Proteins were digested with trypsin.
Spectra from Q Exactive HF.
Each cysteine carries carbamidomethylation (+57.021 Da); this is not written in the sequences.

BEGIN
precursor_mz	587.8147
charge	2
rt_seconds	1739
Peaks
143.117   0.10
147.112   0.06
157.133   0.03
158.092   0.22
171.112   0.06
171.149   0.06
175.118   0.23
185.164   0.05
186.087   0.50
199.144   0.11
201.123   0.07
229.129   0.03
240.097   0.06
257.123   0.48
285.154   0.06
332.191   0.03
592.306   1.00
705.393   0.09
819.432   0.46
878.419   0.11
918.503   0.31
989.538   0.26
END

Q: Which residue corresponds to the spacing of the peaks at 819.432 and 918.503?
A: The gap comes to 99.071. The residue that fits is valine (V), residue mass 99.068.

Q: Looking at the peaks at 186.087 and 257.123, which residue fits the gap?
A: Spacing 71.036 -> alanine (A), residue mass 71.037.

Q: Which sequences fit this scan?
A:
#1 NAAVNIPYGGAK, 99%

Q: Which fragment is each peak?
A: 143.117 internal AV-CO, 147.112 y1, 158.092 a2, 171.112 internal AV, 186.087 b2, 201.123 y2-NH3, 229.129 a3, 240.097 b3-NH3, 257.123 b3, 285.154 internal AVN, 332.191 y4, 592.306 y6, 705.393 y7, 819.432 y8, 918.503 y9, 989.538 y10

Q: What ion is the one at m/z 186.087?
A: You are looking at b2 at m/z 186.087, which corresponds to the first 2 residues (NA), charge 1+.

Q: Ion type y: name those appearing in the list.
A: y1, y4, y6, y7, y8, y9 and y10.

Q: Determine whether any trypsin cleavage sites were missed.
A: No, none.